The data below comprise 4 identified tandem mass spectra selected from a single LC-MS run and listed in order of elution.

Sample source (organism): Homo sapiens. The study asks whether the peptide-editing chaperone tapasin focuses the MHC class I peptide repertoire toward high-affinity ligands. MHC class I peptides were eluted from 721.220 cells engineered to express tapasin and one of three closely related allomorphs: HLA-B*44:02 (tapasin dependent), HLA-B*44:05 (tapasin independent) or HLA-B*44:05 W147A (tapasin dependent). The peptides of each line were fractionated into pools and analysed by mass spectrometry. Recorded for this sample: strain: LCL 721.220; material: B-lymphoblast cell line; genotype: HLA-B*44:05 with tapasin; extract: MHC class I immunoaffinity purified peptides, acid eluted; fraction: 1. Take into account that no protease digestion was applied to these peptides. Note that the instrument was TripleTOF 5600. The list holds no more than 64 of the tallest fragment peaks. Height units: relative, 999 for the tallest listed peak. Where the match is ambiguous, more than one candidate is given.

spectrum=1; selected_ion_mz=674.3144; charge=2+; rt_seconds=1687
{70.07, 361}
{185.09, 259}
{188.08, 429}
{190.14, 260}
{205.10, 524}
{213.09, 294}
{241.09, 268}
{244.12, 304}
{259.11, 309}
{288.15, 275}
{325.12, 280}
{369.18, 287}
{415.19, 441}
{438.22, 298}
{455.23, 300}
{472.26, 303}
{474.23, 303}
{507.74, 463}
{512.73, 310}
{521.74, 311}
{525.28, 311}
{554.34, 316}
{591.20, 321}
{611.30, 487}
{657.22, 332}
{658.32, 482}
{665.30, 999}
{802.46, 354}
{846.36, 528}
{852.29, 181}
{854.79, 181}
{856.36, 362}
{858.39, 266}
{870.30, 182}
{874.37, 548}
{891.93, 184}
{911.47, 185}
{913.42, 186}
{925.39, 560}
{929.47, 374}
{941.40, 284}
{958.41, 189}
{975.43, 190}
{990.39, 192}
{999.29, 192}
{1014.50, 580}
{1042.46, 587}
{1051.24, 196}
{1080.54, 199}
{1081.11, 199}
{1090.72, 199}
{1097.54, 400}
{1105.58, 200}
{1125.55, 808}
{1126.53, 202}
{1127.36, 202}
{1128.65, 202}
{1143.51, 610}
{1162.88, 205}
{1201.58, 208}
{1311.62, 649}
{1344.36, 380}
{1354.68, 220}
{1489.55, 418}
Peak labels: 205.10 y(1) +W; 474.23 y(4) +PAT; 415.19 b(3) +EER; 658.32 b(5) +KD; 874.37 b(7) +ES; 1042.46 b(9) +PA; 521.74 b(9) 2+; 1143.51 b(10) +T; 525.28 b(4)-H2O; 856.36 b(7)-H2O; 512.73 b(9)-H2O 2+; 665.30 precursor-H2O 2+; 70.07 immonium P
Putative peptide: EERKDESPATW - strong
Monoisotopic mass: 1346.6103 Da
Protein's organism: Homo sapiens

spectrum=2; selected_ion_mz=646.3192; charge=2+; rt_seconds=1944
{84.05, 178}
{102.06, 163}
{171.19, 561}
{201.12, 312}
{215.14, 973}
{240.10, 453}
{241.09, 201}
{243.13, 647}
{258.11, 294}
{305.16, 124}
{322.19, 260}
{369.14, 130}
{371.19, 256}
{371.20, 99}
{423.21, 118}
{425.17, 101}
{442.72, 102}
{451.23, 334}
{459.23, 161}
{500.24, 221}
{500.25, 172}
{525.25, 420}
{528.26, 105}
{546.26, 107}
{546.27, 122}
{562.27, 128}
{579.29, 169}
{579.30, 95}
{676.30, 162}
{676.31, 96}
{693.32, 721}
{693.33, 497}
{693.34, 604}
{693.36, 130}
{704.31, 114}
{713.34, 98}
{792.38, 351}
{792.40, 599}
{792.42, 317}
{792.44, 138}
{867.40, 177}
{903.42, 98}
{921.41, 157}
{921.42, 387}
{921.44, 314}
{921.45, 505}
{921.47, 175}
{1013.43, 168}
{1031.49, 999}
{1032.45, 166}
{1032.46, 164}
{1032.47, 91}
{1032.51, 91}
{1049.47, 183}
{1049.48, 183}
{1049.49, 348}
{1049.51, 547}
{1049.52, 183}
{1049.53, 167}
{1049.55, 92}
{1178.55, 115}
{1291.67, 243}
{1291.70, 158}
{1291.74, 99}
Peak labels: 322.19 y(2) +RF; 451.23 y(3) +E; 579.29 y(4) +Q; 693.33 y(5) +N; 792.40 y(6) +V; 921.44 y(7) +E; 1049.51 y(8) +Q; 525.25 y(8) 2+; 1178.55 y(9) +E; 243.13 b(2) +LE; 371.19 b(3) +Q; 500.24 b(4) +E; 713.34 b(6) +VN; 305.16 y(2)-NH3; 562.27 y(4)-NH3; 676.30 y(5)-NH3; 903.42 y(7)-H2O; 1031.49 y(8)-H2O; 1032.47 y(8)-NH3; 215.14 a(2); 528.26 internal-NQER
Putative peptide: LEQEVNQERF - very strong
Monoisotopic mass: 1290.6204 Da
Protein's organism: Homo sapiens

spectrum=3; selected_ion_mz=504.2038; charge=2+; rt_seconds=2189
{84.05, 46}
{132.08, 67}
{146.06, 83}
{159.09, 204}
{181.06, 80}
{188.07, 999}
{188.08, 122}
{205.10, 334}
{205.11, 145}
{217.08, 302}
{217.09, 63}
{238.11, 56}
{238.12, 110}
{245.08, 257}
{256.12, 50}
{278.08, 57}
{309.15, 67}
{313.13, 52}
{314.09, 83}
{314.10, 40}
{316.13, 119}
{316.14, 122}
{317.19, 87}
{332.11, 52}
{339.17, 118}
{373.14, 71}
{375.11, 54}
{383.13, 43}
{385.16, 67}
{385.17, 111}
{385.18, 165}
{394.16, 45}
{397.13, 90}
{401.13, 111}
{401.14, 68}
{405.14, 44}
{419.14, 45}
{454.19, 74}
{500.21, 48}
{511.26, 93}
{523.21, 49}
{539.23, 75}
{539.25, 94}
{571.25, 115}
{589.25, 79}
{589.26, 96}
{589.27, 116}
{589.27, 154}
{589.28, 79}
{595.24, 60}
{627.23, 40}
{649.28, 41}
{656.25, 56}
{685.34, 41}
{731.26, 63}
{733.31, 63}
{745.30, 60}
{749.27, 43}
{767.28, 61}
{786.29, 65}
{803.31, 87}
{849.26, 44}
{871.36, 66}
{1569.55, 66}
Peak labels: 205.10 y(1) +W; 589.27 y(5); 245.08 b(2) +DE; 332.11 b(3) +S; 419.14 b(4) +S; 803.31 b(8); 316.13 y(2)-H2O; 571.25 y(5)-H2O; 314.10 b(3)-H2O; 401.13 b(4)-H2O; 656.25 b(7)-H2O; 217.08 a(2); 385.17 internal-PGTE; 159.09 immonium W
Putative peptide: DESSPGTEW - very strong
Monoisotopic mass: 1006.3880 Da
Protein's organism: Homo sapiens

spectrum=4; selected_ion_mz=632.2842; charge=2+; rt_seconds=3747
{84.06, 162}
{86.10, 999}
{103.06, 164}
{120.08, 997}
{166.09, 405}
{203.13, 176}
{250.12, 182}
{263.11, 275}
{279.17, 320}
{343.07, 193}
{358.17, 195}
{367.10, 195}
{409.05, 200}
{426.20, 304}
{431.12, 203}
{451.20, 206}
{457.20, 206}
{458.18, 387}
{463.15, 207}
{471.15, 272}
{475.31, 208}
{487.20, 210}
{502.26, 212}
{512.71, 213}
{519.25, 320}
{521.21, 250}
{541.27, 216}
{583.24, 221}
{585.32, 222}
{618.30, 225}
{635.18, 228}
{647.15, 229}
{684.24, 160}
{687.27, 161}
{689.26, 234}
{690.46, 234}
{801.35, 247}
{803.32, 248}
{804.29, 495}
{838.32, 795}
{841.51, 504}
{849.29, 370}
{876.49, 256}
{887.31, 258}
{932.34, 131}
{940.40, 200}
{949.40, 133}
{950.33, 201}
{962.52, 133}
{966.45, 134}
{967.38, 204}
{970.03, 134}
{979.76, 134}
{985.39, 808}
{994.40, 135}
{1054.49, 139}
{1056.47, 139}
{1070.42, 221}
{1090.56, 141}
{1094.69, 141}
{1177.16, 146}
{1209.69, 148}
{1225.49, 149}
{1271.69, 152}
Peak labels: 166.09 y(1) +F; 279.17 y(2) +I; 541.27 y(4) +DF; 521.21 b(4); 838.32 b(7) +TTD; 985.39 b(8) +F; 967.38 b(8)-H2O; 120.08 immonium F
Putative peptide: NENYTTDFIF - very strong
Monoisotopic mass: 1262.5455 Da
Protein's organism: Homo sapiens